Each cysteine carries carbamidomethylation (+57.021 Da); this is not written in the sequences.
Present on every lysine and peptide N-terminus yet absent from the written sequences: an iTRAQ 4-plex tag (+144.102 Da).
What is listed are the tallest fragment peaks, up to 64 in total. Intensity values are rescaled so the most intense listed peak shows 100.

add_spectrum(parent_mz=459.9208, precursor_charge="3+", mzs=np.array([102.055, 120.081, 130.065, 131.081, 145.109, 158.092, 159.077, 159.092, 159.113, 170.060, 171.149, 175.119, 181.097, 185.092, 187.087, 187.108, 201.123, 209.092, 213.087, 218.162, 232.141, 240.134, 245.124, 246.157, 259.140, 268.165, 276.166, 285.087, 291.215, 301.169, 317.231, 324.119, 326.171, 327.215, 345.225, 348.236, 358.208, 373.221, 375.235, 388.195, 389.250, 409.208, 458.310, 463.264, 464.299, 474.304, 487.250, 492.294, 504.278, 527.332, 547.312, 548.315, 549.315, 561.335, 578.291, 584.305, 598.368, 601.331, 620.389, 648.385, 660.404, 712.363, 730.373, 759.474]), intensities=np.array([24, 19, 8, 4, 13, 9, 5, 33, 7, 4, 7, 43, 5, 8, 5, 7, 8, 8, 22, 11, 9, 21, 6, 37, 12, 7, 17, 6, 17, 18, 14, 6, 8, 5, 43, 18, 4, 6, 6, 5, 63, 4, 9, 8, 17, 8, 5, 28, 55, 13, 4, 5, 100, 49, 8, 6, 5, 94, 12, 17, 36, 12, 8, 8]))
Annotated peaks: y1 +R = 175.119; y2 +T = 276.166; y3 +L = 389.250; y4 +D = 504.278; y5 +P = 601.331; y5++ = 301.169; y6 +E = 730.373; b1 +T = 246.157; b2 +V = 345.225; b3 +F = 492.294; b4 +G = 549.315; b5 +V = 648.385; y1-NH3 = 158.092; y2-NH3 = 259.140; y4-NH3 = 487.250; y5-NH3 = 584.305; y6-H2O = 712.363; b2-H2O = 327.215; a1 = 218.162; a2 = 317.231; a3 = 464.299; a5 = 620.389; int PD-CO = 185.092; int PD = 213.087; int VEP = 326.171; imm E = 102.055; imm F = 120.081; cleaved tag = 145.109
Proposed sequence: TVFGVEPDLTR
Estimated confidence: almost certain, 99%
Lower-ranked matches: none in contention
PTMs: only the fixed ones | Elemental formula: C59[13C]3H100N15[15N]O19 | Theoretical neutral mass: 1376.7422 Da | Error: -1.2 ppm | Explained intensity: 66% | Backbone bonds with an ion: 10 of 10 | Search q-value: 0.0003 | Species: Mus musculus | Neutral mass: 1376.741 Da

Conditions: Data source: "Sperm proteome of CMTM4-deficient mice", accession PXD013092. The sample was sourced from Mus musculus. Sample conditions: material: sperm; itraq mix: Cmtm4 knockout and wild type. Peptides were produced with trypsin as the protease. Spectrometer: Q Exactive.